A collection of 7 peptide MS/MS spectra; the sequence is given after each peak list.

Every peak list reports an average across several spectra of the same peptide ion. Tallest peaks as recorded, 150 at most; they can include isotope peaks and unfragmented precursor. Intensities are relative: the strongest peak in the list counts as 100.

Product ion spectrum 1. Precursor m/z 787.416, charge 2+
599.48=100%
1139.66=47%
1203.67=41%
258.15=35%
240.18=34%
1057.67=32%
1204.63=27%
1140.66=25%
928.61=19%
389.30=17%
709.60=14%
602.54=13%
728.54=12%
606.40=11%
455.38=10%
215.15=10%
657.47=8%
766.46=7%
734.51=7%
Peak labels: 240.18 b3-H2O+, 258.15 b3+, 389.30 y3+, 455.38 y8-H2O++, 599.48 y5+, 602.54 y10++, 709.60 y6-H2O+, 1203.67 y10+, 1204.63 y10+ isotope
Rank 1: VASIM(ox)EEAQPLLTR
Certainty: 0.90
Next best: none close

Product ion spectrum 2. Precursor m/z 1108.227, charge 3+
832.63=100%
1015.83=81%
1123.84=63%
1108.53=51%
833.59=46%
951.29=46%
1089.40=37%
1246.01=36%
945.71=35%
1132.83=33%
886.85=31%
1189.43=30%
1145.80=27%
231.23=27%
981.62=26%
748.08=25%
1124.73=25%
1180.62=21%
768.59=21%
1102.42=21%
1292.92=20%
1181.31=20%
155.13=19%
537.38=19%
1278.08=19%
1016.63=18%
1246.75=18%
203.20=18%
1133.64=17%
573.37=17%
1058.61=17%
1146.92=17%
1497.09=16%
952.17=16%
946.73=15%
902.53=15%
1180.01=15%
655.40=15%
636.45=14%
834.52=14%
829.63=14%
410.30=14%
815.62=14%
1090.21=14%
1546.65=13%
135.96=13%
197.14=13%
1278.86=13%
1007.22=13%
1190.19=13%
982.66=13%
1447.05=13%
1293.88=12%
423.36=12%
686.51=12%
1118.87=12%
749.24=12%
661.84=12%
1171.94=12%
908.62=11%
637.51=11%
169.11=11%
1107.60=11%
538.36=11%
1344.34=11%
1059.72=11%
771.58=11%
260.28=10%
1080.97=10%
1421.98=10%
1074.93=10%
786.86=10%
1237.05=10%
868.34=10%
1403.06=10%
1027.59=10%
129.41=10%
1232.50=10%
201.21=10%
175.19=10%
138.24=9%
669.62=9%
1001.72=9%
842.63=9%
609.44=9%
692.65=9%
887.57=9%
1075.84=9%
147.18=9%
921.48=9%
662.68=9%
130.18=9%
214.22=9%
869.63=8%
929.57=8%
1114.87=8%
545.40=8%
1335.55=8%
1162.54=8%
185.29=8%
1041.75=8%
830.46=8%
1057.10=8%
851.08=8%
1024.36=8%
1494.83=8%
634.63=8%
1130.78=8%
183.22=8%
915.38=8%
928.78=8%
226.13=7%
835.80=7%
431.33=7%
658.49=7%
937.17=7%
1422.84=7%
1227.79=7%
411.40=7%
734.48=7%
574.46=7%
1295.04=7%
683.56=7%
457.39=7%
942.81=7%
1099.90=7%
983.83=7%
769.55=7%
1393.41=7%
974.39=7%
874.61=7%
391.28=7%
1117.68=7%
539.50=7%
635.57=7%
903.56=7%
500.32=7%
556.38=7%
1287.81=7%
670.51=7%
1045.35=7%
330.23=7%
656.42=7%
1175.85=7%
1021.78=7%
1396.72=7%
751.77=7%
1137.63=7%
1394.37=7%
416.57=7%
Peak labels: 147.18 y1+, 203.20 a2+, 231.23 b2+, 260.28 y2+, 330.23 b3+, 423.36 y3+, 431.33 b4+, 500.32 b5-H2O+, 537.38 y4+, 636.45 y5+, 655.40 b6+, 656.42 b6+ isotope, 683.56 b13++, 748.08 b14++, 768.59 b7+, 769.55 b7+ isotope, 815.62 y7-NH3+, 829.63 b15++, 832.63 y7+, 886.85 b16++, 945.71 y8+, 946.73 y8+ isotope, 951.29 b17++, 981.62 b9+, 982.66 b9+ isotope, 1007.22 b18-H2O++, 1015.83 b18++, 1041.75 y9-NH3+, 1089.40 b19++, 1102.42 prec-H2O+++, 1132.83 b20++, 1145.80 y10+, 1146.92 y10+ isotope, 1171.94 y20++, 1246.01 b22++, 1292.92 y11+, 1293.88 y11+ isotope, 1344.34 b24++, 1421.98 y12+, 1422.84 y12+ isotope, 1447.05 y25++, 1494.83 b14+
Rank 1: VMVTSHLGRPTEGEYN(deam)EEFSLLPVVNYLK
Certainty: 0.99
Next best: none close

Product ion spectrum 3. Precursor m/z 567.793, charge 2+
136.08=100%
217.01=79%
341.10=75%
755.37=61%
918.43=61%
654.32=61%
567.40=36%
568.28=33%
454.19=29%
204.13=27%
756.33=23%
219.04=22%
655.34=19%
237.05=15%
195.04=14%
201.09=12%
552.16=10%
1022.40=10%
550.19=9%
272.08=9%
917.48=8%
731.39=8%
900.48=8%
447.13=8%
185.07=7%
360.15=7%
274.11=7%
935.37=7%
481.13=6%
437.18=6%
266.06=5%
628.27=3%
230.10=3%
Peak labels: 136.08 immonium Y, 204.13 y2+, 217.01 b2+, 341.10 y3+, 437.18 y4-NH3+, 454.19 y4+, 481.13 b4+, 550.19 b5-H2O+, 654.32 y6+, 655.34 y6+ isotope, 755.37 y7+, 756.33 y7+ isotope, 900.48 y8-H2O+, 918.43 y8+
Rank 1: SEYTSIIHGK
Certainty: 0.99
Next best: none close

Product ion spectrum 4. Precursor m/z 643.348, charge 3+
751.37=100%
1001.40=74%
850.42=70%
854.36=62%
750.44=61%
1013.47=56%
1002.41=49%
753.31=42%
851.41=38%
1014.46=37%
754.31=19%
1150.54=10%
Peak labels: 751.37 y6+, 850.42 y7+, 851.41 y7+ isotope, 1013.47 y8+, 1014.46 y8+ isotope, 1150.54 y9+
Rank 1: RPVTGPAVHYVGPFQFR
Certainty: 0.90
Next best: none close

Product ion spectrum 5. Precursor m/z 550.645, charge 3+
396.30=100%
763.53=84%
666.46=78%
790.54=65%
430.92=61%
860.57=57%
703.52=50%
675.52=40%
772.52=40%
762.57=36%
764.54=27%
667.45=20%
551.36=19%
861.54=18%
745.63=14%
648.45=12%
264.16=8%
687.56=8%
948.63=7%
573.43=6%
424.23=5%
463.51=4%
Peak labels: 396.30 b4+, 430.92 y8++, 573.43 b6-NH3+, 648.45 y6-H2O+, 666.46 y6+, 667.45 y6+ isotope, 675.52 a7+, 703.52 b7+, 745.63 y7-H2O+, 763.53 y7+, 764.54 y7+ isotope, 772.52 b8-H2O+, 790.54 b8+, 860.57 y8+, 861.54 y8+ isotope
Rank 1: RPAAPPLSPPPPMPPK
Certainty: 0.90
Next best: none close

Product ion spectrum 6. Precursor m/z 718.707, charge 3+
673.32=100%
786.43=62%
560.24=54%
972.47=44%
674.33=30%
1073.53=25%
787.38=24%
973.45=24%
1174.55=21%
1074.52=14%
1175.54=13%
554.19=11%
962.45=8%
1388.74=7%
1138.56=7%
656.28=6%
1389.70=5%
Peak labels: 554.19 b5+, 560.24 y4+, 656.28 y5-NH3+, 673.32 y5+, 674.33 y5+ isotope, 786.43 y6+, 787.38 y6+ isotope, 962.45 b9-H2O+, 972.47 y7+, 973.45 y7+ isotope, 1073.53 y8+, 1074.52 y8+ isotope, 1174.55 y9+, 1175.54 y9+ isotope, 1388.74 y11+, 1389.70 y11+ isotope
Rank 1: SSSYEIVTLTTWLLQQER
Certainty: 0.90
Next best: none close

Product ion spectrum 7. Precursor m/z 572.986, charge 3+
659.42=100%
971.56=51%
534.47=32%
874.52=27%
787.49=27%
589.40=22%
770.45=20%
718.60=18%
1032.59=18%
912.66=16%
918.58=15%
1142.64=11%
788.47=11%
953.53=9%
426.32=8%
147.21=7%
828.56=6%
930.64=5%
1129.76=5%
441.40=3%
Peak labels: 659.42 y5+, 718.60 a7+, 770.45 y6-NH3+, 787.49 y6+, 788.47 y6+ isotope, 874.52 y7+, 912.66 b9-H2O+, 930.64 b9+, 953.53 y8-H2O+, 971.56 y8+, 1129.76 b11+
Rank 1: VLLIHGLPSQAYSYR
Certainty: 0.90
Next best: none close

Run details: The sample analysed here came from Zea mays. Fragment ions were generated by HCD. Fragment tolerance: 0.5 m/z.